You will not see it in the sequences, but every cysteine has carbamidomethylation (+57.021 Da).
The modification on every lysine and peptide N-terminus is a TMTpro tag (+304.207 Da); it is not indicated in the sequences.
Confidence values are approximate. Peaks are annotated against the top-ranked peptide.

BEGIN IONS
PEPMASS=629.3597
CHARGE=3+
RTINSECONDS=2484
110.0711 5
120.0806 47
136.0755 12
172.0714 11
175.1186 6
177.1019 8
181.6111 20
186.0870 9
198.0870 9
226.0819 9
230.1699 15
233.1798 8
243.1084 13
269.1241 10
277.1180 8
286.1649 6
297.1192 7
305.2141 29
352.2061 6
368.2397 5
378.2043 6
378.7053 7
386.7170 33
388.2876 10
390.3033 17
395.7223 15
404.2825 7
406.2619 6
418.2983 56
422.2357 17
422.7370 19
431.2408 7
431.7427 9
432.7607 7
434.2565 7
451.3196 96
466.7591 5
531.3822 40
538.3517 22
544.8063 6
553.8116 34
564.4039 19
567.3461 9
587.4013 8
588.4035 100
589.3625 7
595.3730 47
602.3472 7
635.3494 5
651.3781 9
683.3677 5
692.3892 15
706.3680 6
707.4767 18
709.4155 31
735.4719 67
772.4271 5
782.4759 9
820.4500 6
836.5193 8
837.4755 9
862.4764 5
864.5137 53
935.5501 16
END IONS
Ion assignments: 451.3196 y1+ +K, 538.3517 y2+ +S, 595.3730 y3+ +G, 709.4155 y4+ +N, 837.4755 y6+ +GA, 418.2983 b1+ +L, 531.3822 b2+ +L, 588.4035 b3+ +G, 735.4719 b4+ +F, 864.5137 b5+ +E, 935.5501 b6+ +A, 692.3892 y4-NH3+, 820.4500 y6-NH3+, 390.3033 a1+, 707.4767 a4+, 836.5193 a5+, 172.0714 int NG, 186.0870 int AN, 243.1084 int ANG, 277.1180 int FE, 120.0806 imm(F), 305.2141 whole tag
Best candidate: LLGFEANGANGSK - confident, 99%
Modified residues: only the fixed ones
Calculated mass: 1885.0555 Da
Precursor mass error: +1.0 ppm
Bond coverage: 11 of 12
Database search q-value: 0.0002
Protein match: Interferon regulatory factor 2-binding protein 2 (IRF2BP2, Q7Z5L9)
Measured neutral mass: 1885.057 Da

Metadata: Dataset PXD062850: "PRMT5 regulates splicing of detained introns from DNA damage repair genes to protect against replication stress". Sample from Homo sapiens. The study asks why Merkel cell carcinoma cells are sensitive to PRMT5 inhibition. Cells were treated with a PRMT5 inhibitor for 4, 8 or 12 days and profiled by multiplexed TMT proteomics, alongside CRISPR screening and transcriptome analysis of detained intron splicing. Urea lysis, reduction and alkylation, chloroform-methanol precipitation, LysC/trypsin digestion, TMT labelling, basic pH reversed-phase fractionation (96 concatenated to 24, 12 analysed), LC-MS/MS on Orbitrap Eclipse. Sample details: material: Merkel cell carcinoma cells. Enzymatic digestion was performed using trypsin. The instrument was Orbitrap Eclipse, and the fragmentation method was HCD.